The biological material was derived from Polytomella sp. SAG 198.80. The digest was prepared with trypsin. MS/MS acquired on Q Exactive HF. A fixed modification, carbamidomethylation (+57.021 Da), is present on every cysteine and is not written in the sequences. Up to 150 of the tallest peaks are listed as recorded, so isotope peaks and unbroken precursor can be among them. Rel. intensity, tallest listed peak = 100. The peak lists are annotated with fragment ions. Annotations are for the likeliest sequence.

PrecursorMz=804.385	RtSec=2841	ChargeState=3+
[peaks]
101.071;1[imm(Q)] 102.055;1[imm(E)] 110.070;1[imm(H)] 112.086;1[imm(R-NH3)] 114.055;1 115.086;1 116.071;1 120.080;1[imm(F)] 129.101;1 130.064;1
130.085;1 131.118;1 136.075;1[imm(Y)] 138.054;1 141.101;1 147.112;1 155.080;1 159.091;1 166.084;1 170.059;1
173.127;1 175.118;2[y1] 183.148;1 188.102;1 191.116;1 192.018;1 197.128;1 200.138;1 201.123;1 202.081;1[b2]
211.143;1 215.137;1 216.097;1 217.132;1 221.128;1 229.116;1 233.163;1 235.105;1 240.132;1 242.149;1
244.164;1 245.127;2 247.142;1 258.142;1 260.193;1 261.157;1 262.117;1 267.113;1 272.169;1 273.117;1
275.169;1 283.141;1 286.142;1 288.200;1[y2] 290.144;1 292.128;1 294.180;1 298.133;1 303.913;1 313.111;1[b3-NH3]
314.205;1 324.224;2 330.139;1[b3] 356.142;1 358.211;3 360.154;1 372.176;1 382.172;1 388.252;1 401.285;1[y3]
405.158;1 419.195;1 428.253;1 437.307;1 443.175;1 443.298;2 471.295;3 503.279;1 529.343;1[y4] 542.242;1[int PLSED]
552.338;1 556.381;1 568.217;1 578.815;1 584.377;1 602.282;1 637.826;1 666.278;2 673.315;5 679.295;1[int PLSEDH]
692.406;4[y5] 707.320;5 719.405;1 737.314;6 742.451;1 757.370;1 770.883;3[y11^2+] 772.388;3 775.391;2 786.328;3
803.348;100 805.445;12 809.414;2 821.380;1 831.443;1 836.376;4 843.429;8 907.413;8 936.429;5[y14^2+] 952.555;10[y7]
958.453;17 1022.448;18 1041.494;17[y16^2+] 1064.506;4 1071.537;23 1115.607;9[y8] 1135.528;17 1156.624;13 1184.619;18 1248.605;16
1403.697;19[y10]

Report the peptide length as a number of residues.
The peptide is 19 residues long.

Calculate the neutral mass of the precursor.
Using (m/z − 1.00728) × 3, the mass is 2410.133 Da.

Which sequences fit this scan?
SNQPLSEDHCQYFLYQILR, secure
Looks chimeric with: FPILLDAVASEM(ox)QR (2+, m/z 803.42): b2 245.127, b3 358.211, b4 471.295, b5 584.377, y5 666.278, y6 737.314, y9 1022.448, y10 1135.528